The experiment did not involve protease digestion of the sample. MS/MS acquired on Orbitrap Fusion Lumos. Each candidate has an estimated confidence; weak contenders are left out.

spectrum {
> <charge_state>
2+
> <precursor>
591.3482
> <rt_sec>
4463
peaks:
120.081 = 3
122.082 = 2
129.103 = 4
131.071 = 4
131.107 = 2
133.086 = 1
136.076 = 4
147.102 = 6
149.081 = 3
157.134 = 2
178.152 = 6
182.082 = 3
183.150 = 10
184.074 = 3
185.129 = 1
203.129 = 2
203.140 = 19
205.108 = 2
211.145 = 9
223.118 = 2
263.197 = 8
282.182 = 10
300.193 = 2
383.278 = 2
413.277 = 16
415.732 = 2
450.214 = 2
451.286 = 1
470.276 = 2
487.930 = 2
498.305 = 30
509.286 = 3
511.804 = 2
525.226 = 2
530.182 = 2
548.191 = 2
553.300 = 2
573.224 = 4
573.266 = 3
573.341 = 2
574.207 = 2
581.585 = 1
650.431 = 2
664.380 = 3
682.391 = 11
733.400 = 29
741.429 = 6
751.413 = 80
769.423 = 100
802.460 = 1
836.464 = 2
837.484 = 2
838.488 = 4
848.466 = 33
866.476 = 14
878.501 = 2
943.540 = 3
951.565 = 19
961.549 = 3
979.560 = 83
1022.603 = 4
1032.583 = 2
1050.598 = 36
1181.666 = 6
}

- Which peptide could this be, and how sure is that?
  RLLDPSSPLAL (confidence 99%)

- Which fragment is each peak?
  y2 at 203.140, y4 at 413.277, b3 at 383.278, b4 at 498.305, b6 at 682.391, b7 at 769.423, b8 at 866.476, b9 at 979.560, b10 at 1050.598, y2-H2O at 185.129, b6-H2O at 664.380, b7-H2O at 751.413, b8-H2O at 848.466, b9-H2O at 961.549, b10-H2O at 1032.583, a7 at 741.429, a9 at 951.565, a10 at 1022.603, int(PL-CO) at 183.150, int(PL) at 211.145, int(PLA) at 282.182, int(PSSPLA) at 553.300

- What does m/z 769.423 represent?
  The peak at m/z 769.423 is assigned to b7, which represents the first 7 residues (RLLDPSS), charge 1+.

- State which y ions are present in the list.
  y2 and y4.